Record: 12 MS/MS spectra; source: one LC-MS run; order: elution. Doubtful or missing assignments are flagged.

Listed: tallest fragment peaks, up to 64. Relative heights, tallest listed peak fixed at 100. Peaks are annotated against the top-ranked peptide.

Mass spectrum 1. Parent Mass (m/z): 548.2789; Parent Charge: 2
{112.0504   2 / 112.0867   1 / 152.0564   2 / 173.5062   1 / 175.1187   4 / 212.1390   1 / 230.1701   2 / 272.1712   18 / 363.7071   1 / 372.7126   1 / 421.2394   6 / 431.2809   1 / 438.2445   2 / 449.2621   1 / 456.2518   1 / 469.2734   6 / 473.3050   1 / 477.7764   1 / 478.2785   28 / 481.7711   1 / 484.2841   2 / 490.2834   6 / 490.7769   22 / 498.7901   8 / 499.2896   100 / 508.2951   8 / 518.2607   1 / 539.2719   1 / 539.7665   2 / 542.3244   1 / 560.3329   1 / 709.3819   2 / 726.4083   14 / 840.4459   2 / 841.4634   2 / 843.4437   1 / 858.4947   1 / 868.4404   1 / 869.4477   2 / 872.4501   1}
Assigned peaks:
175.1187: y1
272.1712: y2
473.3050: b2
560.3329: b3
438.2445: y4-H3PO4
542.3244: b3-H2O
726.4083: b5-H3PO4
363.7071: b5-H3PO4++
499.2896: precursor-H3PO4++
539.2719: precursor-H2O++
539.7665: precursor-NH3++
112.0867: imm(R-NH3)
230.1701: tag ion
Likeliest peptide: (+229.16)-SRSPS(+79.97)PR
ID confidence: 0.90
Could also be: (+229.16)-SRS(+79.97)PSPR (0.05)

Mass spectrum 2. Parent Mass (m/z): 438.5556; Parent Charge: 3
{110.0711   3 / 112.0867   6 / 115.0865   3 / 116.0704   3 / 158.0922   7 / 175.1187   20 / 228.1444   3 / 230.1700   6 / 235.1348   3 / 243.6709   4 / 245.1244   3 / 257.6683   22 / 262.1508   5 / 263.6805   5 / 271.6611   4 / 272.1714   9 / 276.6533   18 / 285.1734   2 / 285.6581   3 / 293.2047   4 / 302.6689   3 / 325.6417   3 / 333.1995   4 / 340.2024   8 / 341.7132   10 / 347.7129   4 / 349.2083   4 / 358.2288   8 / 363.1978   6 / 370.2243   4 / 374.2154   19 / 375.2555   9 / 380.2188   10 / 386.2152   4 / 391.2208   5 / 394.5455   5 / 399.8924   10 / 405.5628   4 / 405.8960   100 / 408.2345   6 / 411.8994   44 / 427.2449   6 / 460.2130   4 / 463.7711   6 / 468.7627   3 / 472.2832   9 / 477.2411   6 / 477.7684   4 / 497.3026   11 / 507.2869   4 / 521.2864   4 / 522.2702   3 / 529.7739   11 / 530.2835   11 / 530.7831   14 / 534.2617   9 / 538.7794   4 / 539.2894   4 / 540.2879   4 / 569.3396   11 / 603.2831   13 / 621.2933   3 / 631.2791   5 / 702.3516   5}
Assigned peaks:
175.1187: y1
262.1508: y2
363.1978: y3
477.2411: y4
534.2617: y5
358.2288: b1
257.6683: b2++
158.0922: y1-NH3
245.1244: y2-NH3
460.2130: y4-NH3
603.2831: y6-H3PO4
702.3516: y7-H3PO4
497.3026: b2-NH3
341.7132: b4-H3PO4++
370.2243: b5-H3PO4++
427.2449: b6-H3PO4++
477.7684: b7-H3PO4++
521.2864: b8-H3PO4++
405.8960: precursor-H3PO4+++
112.0867: imm(R-NH3)
230.1700: tag ion
Likeliest peptide: (+229.16)-QRVS(+79.97)GNTSR
ID confidence: 0.99
Could also be: -

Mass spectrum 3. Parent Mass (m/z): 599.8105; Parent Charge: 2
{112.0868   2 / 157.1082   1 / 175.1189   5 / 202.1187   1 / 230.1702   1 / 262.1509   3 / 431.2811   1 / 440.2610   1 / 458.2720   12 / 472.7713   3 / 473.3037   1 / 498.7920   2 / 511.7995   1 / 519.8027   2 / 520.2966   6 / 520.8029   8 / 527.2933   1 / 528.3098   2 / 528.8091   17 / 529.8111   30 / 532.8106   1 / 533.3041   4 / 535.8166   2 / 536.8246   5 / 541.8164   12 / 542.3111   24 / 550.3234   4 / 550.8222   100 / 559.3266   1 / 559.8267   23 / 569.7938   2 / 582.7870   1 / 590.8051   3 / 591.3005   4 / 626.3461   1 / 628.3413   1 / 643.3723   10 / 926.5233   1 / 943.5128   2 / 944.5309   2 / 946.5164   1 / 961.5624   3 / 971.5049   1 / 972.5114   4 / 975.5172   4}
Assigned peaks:
175.1189: y1
262.1509: y2
458.2720: y4
473.3037: b2
157.1082: y1-H2O
440.2610: y4-H2O
527.2933: y5-H3PO4
628.3413: y6-H3PO4
643.3723: b4-H3PO4
926.5233: b7-H3PO4
550.8222: precursor-H3PO4++
590.8051: precursor-H2O++
591.3005: precursor-NH3++
112.0868: imm(R-NH3)
230.1702: tag ion
Likeliest peptide: (+229.16)-SRTS(+79.97)PVSR
ID confidence: 0.98
Could also be: -

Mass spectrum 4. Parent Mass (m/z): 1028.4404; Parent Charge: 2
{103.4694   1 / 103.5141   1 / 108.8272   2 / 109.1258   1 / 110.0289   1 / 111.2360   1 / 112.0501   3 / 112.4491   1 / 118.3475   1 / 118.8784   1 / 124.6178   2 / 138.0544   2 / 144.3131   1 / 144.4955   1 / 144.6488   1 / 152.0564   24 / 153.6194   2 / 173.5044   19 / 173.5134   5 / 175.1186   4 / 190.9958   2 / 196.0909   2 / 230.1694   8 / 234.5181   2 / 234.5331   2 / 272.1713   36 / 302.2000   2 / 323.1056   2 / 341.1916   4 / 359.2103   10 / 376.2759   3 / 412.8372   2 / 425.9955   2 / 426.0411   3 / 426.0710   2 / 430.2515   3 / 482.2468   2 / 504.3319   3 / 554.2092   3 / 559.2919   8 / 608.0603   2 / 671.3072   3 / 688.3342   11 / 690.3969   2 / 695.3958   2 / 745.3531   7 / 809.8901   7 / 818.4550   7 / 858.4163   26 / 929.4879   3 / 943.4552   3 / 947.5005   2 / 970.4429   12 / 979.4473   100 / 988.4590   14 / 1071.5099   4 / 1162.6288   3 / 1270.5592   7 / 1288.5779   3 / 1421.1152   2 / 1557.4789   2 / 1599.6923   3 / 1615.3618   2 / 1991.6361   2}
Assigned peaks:
175.1186: y1
272.1713: y2
359.2103: b1
430.2515: b2
559.2919: b3
688.3342: b4
745.3531: b5
943.4552: b7
1071.5099: b9
341.1916: y3-H3PO4
671.3072: y6-H3PO4
1270.5592: y13-H3PO4
1599.6923: b14-H2O
979.4473: precursor-H3PO4++
230.1694: tag ion
Likeliest peptide: (+229.16)-EAEEGPTGASESQDS(+79.97)PR
ID confidence: 0.98
Could also be: -

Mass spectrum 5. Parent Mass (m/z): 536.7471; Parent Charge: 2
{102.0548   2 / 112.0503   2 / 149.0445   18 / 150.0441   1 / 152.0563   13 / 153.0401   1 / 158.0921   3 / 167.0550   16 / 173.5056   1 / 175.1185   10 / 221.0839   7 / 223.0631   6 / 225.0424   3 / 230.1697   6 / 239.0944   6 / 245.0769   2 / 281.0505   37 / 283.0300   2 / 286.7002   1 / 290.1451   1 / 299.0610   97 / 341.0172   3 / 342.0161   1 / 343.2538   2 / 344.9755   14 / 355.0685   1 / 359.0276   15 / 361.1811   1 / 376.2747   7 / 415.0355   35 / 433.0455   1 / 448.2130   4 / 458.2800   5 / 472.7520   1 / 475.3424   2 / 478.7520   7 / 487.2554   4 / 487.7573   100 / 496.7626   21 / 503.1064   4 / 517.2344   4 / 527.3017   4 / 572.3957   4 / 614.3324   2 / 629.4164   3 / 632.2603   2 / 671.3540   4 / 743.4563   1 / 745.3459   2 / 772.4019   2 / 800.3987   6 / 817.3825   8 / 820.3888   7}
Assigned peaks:
175.1185: y1
361.1811: y3
448.2130: y4
343.2538: b1
458.2800: b2
158.0921: y1-NH3
517.2344: y5-H3PO4
632.2603: y6-H3PO4
527.3017: b3-H3PO4
614.3324: b4-H3PO4
671.3540: b5-H3PO4
800.3987: b6-H3PO4
487.7573: precursor-H3PO4++
102.0548: imm(E)
230.1697: tag ion
Likeliest peptide: (+229.16)-LDS(+79.97)SGER
ID confidence: 0.98
Could also be: -

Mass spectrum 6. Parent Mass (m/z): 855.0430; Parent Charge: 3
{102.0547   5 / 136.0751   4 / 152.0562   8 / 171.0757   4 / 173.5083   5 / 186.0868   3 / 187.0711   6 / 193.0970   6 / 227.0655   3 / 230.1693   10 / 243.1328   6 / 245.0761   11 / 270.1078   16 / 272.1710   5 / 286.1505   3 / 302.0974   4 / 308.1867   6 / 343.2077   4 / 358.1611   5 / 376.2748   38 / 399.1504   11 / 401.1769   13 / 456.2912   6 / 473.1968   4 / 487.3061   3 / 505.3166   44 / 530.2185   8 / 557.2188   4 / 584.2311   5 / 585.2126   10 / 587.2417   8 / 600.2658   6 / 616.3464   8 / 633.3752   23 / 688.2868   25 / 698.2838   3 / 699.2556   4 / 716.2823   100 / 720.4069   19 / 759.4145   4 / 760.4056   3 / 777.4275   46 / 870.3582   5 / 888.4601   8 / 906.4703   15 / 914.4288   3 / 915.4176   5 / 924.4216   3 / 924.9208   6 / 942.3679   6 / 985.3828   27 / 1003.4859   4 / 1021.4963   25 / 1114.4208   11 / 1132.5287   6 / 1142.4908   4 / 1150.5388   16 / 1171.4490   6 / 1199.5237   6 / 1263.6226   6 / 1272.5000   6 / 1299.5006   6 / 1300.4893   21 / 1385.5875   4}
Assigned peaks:
1150.5388: y10
1263.6226: y11
870.3582: b5
985.3828: b6
1171.4490: b7
1300.4893: b8
286.1505: y2-NH3
1132.5287: y10-H2O
698.2838: b9-H2O++
102.0547: imm(E)
230.1693: tag ion
Likeliest peptide: (+229.16)-RDS(+79.97)SDDWEIPDGQIT(+79.97)VGQR
ID confidence: 0.45
Could also be: (+229.16)-RDSS(+79.97)DDWEIPDGQIT(+79.97)VGQR (0.45)

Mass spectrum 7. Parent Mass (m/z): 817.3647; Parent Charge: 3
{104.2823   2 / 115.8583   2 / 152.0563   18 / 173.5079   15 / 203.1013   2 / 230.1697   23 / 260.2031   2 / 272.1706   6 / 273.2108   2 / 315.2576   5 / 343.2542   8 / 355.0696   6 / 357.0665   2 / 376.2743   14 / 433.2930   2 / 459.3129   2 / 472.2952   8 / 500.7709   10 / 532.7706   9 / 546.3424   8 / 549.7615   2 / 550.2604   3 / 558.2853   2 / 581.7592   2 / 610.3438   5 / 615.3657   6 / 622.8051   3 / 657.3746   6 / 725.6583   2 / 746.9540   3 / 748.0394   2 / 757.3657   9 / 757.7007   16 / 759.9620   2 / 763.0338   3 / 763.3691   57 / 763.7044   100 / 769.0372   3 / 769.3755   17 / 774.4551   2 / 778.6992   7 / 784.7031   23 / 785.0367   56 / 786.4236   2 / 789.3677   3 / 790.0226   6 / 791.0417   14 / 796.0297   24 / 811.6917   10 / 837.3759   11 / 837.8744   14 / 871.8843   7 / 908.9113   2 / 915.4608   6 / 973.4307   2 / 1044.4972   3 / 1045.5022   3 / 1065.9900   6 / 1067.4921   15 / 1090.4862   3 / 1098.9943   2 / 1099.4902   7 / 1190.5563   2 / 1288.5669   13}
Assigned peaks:
376.2743: y1
610.3438: y3
581.7592: y7++
343.2542: b1
472.2952: b2
657.3746: b4
786.4236: b5
915.4608: b6
1044.4972: b7
1288.5669: b9
837.3759: b12++
459.3129: y2-CH4SO
546.3424: y3-CH4SO
532.7706: y7-H3PO4++
549.7615: y7-CH4SO++
871.8843: b13-H3PO4++
315.2576: a1
784.7031: precursor-H3PO4+++
796.0297: precursor-CH4SO+++
811.6917: precursor-NH3+++
230.1697: tag ion
550.2604: y7-CH4SO++ M+1
785.0367: precursor-H3PO4+++ M+1
837.8744: b12++ M+1
1045.5022: b7 M+1
Likeliest peptide: (+229.16)-LEGQEEEEDNRDS(+79.97)SM(+15.99)K(+229.16)
ID confidence: 0.98
Could also be: -

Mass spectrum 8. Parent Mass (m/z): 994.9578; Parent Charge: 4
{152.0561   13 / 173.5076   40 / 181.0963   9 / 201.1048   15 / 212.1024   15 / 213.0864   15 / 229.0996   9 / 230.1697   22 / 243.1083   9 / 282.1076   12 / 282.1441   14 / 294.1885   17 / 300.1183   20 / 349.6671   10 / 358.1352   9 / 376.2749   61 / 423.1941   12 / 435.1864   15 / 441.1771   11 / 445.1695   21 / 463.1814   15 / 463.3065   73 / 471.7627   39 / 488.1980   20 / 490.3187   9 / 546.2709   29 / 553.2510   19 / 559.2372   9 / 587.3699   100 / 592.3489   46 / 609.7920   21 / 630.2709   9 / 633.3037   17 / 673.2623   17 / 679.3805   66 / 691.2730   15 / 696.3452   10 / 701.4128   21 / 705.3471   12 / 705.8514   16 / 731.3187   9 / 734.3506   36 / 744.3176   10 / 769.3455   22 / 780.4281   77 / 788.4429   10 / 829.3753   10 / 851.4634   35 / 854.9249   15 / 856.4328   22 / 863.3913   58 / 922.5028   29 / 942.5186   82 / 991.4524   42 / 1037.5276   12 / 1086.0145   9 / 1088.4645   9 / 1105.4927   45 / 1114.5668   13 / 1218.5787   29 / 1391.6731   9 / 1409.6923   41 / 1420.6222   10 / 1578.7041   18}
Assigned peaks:
376.2749: y1
463.3065: y2
592.3489: y3
679.3805: y4
780.4281: y5
851.4634: y6
922.5028: y7
1037.5276: y8
1409.6923: y12
705.3471: y12++
854.9249: y15++
1086.0145: y19++
546.2709: b3
633.3037: b4
734.3506: b5
863.3913: b6
991.4524: b7
1105.4927: b8
1218.5787: b9
1578.7041: b13
1391.6731: y12-H2O
696.3452: y12-H2O++
1088.4645: b8-NH3
201.1048: PM-CO internal
213.0864: PD internal
229.0996: PM internal
243.1083: QN internal
282.1076: PDS-H2O internal
300.1183: PDS internal
441.1771: PMPD internal
463.1814: PDSY internal
488.1980: PSSTD internal
559.2372: PSSTDA internal
691.2730: PMPDSY internal
230.1697: tag ion
705.8514: y12++ M+1
Likeliest peptide: (+229.16)-SNDSTEQNLSDGTPMPDSYPTTPSSTDAATSESK(+229.16)
ID confidence: 0.99
Could also be: -

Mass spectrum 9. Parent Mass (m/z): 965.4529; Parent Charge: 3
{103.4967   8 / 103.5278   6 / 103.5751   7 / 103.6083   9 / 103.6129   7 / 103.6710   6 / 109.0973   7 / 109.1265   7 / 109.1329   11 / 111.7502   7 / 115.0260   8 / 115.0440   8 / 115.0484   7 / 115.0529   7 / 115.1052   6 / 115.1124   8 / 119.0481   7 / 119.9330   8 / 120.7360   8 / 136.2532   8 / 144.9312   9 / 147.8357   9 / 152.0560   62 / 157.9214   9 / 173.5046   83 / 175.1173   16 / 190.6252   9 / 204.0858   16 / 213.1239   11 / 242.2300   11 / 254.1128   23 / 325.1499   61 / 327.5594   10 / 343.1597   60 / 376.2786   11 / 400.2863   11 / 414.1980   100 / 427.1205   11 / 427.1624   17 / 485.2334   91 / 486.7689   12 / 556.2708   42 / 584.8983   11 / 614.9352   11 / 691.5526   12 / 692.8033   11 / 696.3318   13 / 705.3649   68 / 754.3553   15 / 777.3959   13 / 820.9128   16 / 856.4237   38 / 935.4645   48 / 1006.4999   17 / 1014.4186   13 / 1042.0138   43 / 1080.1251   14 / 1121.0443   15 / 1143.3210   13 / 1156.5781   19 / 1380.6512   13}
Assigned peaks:
175.1173: y1
754.3553: y13++
343.1597: b4
414.1980: b5
485.2334: b6
556.2708: b7
856.4237: b11
486.7689: y8-H3PO4++
705.3649: y13-H3PO4++
777.3959: y15-H3PO4++
820.9128: y16-H3PO4++
935.4645: y19-H3PO4++
1006.4999: y21-H3PO4++
1042.0138: y22-H3PO4++
1121.0443: y24-H3PO4++
254.1128: b3-H2O
325.1499: b4-H2O
696.3318: b9-H2O
115.0484: GG internal
Likeliest peptide: (+42.01)-AASAAAASAAAASAASGSPGPGEGS(+79.97)AGGEK(+229.16)R
ID confidence: 0.90
Could also be: -

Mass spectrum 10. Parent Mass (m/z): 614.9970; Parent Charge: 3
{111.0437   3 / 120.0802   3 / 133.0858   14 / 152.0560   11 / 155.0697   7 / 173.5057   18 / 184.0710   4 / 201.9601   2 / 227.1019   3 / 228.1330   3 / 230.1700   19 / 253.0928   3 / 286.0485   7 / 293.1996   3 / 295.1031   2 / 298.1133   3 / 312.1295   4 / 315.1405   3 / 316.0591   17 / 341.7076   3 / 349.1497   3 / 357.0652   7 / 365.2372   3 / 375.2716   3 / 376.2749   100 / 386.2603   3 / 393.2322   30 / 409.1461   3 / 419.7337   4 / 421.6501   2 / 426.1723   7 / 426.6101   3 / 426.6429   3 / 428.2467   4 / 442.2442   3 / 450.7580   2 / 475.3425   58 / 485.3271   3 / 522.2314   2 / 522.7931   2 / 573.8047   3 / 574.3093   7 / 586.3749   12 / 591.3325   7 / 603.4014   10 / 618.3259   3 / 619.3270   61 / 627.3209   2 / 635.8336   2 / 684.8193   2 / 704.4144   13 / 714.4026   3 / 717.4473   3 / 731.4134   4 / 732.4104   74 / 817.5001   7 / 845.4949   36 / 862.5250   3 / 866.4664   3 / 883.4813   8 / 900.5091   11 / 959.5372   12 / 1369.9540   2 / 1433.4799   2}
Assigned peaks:
376.2749: y1
475.3425: y2
603.4014: y3
717.4473: y4
393.2322: b1
619.3270: b3
732.4104: b4
845.4949: b5
959.5372: b6
586.3749: y3-NH3
900.5091: y6-H3PO4
450.7580: y6-H3PO4++
714.4026: b4-H2O
365.2372: a1
591.3325: a3
704.4144: a4
817.5001: a5
227.1019: PE internal
228.1330: IN internal
230.1700: tag ion
Likeliest peptide: (+229.16)-YPEIINS(+79.97)NQVK(+229.16)
ID confidence: 0.99
Could also be: -

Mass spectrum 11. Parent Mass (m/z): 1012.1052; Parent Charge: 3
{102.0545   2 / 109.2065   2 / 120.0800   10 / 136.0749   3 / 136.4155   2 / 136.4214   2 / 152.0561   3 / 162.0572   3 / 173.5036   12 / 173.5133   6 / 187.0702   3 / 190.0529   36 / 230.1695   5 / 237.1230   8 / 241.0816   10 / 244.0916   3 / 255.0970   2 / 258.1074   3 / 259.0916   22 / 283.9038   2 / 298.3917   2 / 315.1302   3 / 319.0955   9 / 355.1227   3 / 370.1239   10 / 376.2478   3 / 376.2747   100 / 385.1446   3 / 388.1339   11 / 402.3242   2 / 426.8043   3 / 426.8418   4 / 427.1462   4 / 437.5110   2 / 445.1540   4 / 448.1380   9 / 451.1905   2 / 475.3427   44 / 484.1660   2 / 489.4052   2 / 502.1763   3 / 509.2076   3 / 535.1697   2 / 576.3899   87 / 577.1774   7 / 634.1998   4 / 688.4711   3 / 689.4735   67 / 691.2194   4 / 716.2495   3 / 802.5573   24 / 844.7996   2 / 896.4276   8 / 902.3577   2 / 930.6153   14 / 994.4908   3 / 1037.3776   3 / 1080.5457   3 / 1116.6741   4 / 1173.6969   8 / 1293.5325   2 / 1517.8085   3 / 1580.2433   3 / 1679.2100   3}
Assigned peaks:
376.2747: y1
475.3427: y2
576.3899: y3
689.4735: y4
802.5573: y5
930.6153: y6
1116.6741: y8
1173.6969: y9
1517.8085: y13
190.0529: b1
319.0955: b2
448.1380: b3
577.1774: b4
634.1998: b5
691.2194: b6
255.0970: b2-CH4SO
162.0572: a1
187.0702: EG internal
241.0816: EE-H2O internal
244.0916: EGG internal
258.1074: EQ internal
259.0916: EE internal
315.1302: GEQ internal
370.1239: EEE-H2O internal
388.1339: EEE internal
445.1540: EEEG internal
102.0545: imm(E)
230.1695: tag ion
Likeliest peptide: (+42.01)-M(+15.99)EEEGGS(+79.97)SGGAAGTSADGGDGGEQLLTVK(+229.16)
ID confidence: 0.35
Could also be: (+42.01)-M(+15.99)EEEGGSS(+79.97)GGAAGTSADGGDGGEQLLTVK(+229.16) (0.30); (+42.01)-M(+15.99)EEEGGSSGGAAGTS(+79.97)ADGGDGGEQLLTVK(+229.16) (0.20); (+42.01)-M(+15.99)EEEGGSSGGAAGT(+79.97)SADGGDGGEQLLTVK(+229.16) (0.10)

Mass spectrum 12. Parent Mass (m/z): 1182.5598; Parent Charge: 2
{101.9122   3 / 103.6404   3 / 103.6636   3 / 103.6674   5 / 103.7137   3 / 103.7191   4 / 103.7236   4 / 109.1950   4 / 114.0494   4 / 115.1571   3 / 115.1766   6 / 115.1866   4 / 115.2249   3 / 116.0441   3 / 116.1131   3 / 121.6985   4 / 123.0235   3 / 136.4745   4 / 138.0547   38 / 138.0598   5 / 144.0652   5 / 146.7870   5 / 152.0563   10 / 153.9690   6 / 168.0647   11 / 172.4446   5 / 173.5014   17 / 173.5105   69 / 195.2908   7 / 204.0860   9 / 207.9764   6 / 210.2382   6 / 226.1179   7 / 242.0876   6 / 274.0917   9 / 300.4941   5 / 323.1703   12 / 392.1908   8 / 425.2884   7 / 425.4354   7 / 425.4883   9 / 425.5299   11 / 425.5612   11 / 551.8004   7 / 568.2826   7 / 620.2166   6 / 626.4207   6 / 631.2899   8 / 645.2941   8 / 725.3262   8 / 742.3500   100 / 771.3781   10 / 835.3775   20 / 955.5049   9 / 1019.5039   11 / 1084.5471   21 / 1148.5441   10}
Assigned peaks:
645.2941: y5
742.3500: y6
835.3775: b6
1019.5039: b8
1148.5441: b9
725.3262: y6-NH3
771.3781: b6-CH4SO
955.5049: b8-CH4SO
1084.5471: b9-CH4SO
323.1703: PPQ internal
Likeliest peptide: (+229.16)-GSAM(+15.99)QDLAEVNNFPPQSWQ
ID confidence: 0.90
Could also be: -

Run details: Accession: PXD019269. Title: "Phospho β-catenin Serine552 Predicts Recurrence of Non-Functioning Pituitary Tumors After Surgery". This sample is of Homo sapiens origin. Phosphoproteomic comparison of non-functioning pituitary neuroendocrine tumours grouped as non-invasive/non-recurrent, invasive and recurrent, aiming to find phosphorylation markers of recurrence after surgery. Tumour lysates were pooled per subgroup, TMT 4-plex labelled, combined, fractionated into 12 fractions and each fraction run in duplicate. The sample: material: pituitary tumour tissue; clinical group: non-functioning pituitary tumour; extract: TiO2 phosphopeptide enrichment; tmt channels: non-invasive/non-recurrent (126), invasive (127, 129), recurrent (130); fraction: bRPLC fraction 4. The protease here was trypsin. Precursors were fragmented using HCD; instrument: LTQ Orbitrap.